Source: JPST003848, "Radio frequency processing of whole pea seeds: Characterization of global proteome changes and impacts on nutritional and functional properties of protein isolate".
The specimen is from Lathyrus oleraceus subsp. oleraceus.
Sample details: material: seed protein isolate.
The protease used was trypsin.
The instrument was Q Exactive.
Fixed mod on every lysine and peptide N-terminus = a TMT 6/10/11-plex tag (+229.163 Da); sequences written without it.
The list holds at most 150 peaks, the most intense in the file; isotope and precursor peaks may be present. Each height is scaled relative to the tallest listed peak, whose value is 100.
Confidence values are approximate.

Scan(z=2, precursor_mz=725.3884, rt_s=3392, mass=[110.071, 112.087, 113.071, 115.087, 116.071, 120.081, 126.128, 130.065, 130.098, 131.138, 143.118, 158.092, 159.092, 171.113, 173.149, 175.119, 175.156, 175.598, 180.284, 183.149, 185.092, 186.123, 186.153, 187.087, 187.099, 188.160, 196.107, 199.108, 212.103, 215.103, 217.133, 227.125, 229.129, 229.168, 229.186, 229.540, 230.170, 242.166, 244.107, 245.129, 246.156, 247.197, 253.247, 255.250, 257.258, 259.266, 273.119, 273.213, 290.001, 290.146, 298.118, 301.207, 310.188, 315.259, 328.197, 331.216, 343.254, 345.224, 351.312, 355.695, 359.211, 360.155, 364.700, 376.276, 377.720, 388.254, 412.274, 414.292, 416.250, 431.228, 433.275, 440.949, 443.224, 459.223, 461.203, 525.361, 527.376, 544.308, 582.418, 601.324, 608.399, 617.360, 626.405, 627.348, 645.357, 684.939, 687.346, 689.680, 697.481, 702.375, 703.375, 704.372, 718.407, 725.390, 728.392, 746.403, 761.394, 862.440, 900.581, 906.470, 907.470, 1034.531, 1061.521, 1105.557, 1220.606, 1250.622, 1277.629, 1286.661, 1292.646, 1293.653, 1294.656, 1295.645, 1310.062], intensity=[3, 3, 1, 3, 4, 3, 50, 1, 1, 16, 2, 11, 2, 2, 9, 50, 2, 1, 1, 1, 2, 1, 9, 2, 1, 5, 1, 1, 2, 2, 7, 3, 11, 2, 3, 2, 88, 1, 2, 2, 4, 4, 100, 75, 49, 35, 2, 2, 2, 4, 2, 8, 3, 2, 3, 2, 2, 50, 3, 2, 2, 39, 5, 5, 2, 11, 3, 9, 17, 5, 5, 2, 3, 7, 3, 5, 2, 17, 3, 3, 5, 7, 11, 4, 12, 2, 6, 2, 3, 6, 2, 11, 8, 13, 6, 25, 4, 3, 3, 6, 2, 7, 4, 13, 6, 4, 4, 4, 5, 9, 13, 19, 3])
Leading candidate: WQTTPFDVAR (99%)
Formula: C64[13C]4H101N16[15N]O18
Monoisotopic mass: 1448.7615 Da
Protein match: threonine--tRNA ligase (KIW84_023212, A0A9D5B665)
Protein's organism: Pisum sativum
Precursor neutral mass: 1448.762 Da
Residues whose order the peaks leave open: P5-D7
Assignments: 112.09 is immonium R-17, 120.08 is immonium F, 126.13 is reporter ion, 131.14 is reporter ion, 158.09 is y1-17, 159.09 is immonium W, 175.12 is y1, 229.13 is y2-17, 230.17 is cleaved tag, 246.16 is y2, 328.20 is y3-17, 345.22 is y3, 360.16 is internal PFD, 388.25 is a1, 416.25 is b1, 443.22 is y4-17, 459.22 is internal PFDV, 461.20 is internal TPFD, 544.31 is b2, 617.36 is a3, 627.35 is b3-18, 645.36 is b3, 687.35 is y6-17, 704.37 is y6, 718.41 is a4, 725.39 is precursor^2+, 728.39 is b4-18, 746.40 is b4, 906.47 is y8, 907.47 is y8 M+1, 1034.53 is y9, 1105.56 is b7